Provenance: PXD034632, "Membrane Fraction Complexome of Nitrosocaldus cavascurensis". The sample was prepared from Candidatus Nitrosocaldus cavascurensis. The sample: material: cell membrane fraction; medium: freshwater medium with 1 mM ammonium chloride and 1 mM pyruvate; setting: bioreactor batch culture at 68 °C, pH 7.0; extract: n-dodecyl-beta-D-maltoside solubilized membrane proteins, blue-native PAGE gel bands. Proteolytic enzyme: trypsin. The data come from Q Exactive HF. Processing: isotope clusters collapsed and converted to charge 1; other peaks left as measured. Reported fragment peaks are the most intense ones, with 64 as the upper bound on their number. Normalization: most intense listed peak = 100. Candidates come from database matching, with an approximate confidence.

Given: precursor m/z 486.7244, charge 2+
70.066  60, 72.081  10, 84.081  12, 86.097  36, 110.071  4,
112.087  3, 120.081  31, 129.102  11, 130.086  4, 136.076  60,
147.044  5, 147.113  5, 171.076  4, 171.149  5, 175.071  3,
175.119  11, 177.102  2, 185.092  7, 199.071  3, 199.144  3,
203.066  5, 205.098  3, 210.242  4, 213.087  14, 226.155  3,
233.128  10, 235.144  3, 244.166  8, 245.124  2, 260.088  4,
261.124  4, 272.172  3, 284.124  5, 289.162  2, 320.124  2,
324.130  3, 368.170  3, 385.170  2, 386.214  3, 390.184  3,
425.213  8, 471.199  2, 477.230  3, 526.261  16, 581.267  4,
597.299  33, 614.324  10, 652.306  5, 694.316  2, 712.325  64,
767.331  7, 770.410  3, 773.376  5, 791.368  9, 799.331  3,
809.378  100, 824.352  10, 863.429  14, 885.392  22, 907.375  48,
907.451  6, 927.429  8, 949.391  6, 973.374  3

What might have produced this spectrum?
YPDATYSR
Conf.: secure, 99%
Other contenders: n/a

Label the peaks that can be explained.
175.12 → y1
425.21 → y3
526.26 → y4
597.30 → y5
712.33 → y6
809.38 → y7
261.12 → b2
245.12 → y2-NH3
694.32 → y6-H2O
791.37 → y7-H2O
233.13 → a2
185.09 → internal PD-CO
213.09 → internal PD
284.12 → internal PDA
385.17 → internal PDAT
70.07 → Imm-P
112.09 → Imm-R-NH3
136.08 → Imm-Y

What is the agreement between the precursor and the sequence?
The mass error is -0.6 ppm, as the calculated m/z is 486.7247.